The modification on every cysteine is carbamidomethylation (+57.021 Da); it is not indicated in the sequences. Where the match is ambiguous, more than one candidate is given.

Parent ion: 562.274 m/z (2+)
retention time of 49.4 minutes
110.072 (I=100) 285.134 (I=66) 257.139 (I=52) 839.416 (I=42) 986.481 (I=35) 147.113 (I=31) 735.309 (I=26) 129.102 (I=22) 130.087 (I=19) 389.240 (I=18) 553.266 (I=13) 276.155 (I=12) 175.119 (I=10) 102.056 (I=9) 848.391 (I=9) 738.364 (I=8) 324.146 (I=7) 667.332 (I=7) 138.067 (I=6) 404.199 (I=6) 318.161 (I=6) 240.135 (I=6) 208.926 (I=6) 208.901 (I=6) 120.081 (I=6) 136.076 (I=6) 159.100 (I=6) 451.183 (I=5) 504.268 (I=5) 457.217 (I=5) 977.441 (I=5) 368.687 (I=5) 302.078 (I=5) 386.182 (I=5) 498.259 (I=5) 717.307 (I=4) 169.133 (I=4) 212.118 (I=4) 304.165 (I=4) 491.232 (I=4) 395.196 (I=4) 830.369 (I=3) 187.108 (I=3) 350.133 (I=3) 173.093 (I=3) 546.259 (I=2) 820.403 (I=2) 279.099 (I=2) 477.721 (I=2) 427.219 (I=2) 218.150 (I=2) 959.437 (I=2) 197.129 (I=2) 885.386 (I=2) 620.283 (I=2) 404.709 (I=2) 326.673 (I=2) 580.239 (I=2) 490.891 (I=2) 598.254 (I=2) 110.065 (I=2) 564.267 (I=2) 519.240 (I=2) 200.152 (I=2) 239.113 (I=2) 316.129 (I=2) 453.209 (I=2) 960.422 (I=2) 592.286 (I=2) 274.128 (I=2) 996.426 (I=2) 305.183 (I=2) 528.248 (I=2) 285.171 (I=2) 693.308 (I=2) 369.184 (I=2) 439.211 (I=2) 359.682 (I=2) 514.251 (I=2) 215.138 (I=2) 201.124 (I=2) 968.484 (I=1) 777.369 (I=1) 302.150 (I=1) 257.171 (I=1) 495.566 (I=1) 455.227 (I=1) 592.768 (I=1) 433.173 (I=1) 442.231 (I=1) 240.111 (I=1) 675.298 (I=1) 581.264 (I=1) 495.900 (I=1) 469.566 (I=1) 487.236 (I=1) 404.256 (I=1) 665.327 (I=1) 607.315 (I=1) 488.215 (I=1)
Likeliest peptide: HFTAYDLEK (confidence 99%)
Modifications: none; Theoretical neutral mass: 1122.5346 Da; Bonds covered: 8 of 8; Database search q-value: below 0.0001; Neutral mass: 1122.533 Da; Residues the ladder does not order: none
Annotation:
immonium E 102.056
immonium H 110.072
immonium F 120.081
y1-H2O 129.102
y1-NH3 130.087
immonium Y 136.076
y1 147.113
int TA 173.093
a2 257.139
y2 276.155
int YD 279.099
b2 285.134
int AYD 350.133
b3 386.182
y3 389.240
b4-H2O 439.211
int TAYD 451.183
b4 457.217
y4-NH3 487.236
y4 504.268
p-H2O^2 553.266
a5 592.286
b5 620.283
y5 667.332
b6 735.309
y6 738.364
a7 820.403
y7 839.416
b7 848.391
b8 977.441
y8 986.481

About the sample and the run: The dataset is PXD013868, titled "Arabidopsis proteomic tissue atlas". Biological source: Arabidopsis thaliana. Conditions of this sample: strain: Columbia-0; genotype: wild type. Peptides were generated by digestion with trypsin. Acquisition details: instrument Q Exactive HF, fragmentation HCD.